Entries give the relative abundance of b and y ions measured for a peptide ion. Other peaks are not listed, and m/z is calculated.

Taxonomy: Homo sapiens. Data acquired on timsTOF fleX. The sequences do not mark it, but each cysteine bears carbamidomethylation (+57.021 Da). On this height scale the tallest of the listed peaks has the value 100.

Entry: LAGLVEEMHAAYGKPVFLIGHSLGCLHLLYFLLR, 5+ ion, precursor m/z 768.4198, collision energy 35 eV
242.150 -> I=57 "b(3)"
355.234 -> I=64 "b(4)"
454.302 -> I=12 "b(5)"
548.355 -> I=37 "y(4)"
711.419 -> I=24 "y(5)"
712.388 -> I=80 "b(7)"
735.874 -> I=73 "b(14)^2+"
802.953 -> I=55 "y(13)^2+"
824.503 -> I=51 "y(6)"
833.935 -> I=100 "b(16)^2+"
843.428 -> I=54 "b(8)"
871.482 -> I=38 "y(14)^2+"
899.993 -> I=69 "y(15)^2+"
937.587 -> I=52 "y(7)"
956.535 -> I=37 "y(16)^2+"
964.011 -> I=65 "b(18)^2+"
980.487 -> I=49 "b(9)"
1020.553 -> I=75 "b(19)^2+"

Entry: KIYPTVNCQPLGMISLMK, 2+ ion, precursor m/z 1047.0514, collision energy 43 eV
405.250 -> I=79 "b(3)"
478.269 -> I=100 "y(4)"
702.419 -> I=11 "b(6)"
779.415 -> I=40 "y(7)"
989.552 -> I=73 "y(9)"
1117.611 -> I=47 "y(10)"
1277.641 -> I=28 "y(11)"
1314.688 -> I=52 "b(11)"
1391.684 -> I=45 "y(12)"
1615.833 -> I=41 "b(14)"

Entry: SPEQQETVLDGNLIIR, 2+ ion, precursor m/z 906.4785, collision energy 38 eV
288.203 -> I=50 "y(2)"
314.135 -> I=62 "b(3)"
401.287 -> I=67 "y(3)"
442.193 -> I=80 "b(4)"
570.252 -> I=93 "b(5)"
685.436 -> I=62 "y(6)"
699.294 -> I=59 "b(6)"
800.342 -> I=55 "b(7)"
800.462 -> I=41 "y(7)"
899.411 -> I=9 "b(8)"
913.547 -> I=96 "y(8)"
1012.495 -> I=100 "b(9)"
1012.615 -> I=42 "y(9)"
1113.663 -> I=24 "y(10)"
1127.521 -> I=63 "b(10)"
1184.543 -> I=77 "b(11)"
1242.705 -> I=42 "y(11)"
1370.764 -> I=22 "y(12)"
1498.822 -> I=23 "y(13)"

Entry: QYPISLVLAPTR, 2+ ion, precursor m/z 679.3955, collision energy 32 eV
292.129 -> I=52 "b(2)"
373.219 -> I=28 "y(3)"
389.182 -> I=43 "b(3)"
444.257 -> I=30 "y(4)"
502.266 -> I=30 "b(4)"
557.341 -> I=51 "y(5)"
589.298 -> I=29 "b(5)"
656.409 -> I=72 "y(6)"
702.382 -> I=50 "b(6)"
769.493 -> I=31 "y(7)"
801.451 -> I=31 "b(7)"
856.525 -> I=100 "y(8)"
914.535 -> I=16 "b(8)"
969.609 -> I=23 "y(9)"
985.572 -> I=35 "b(9)"
1066.662 -> I=45 "y(10)"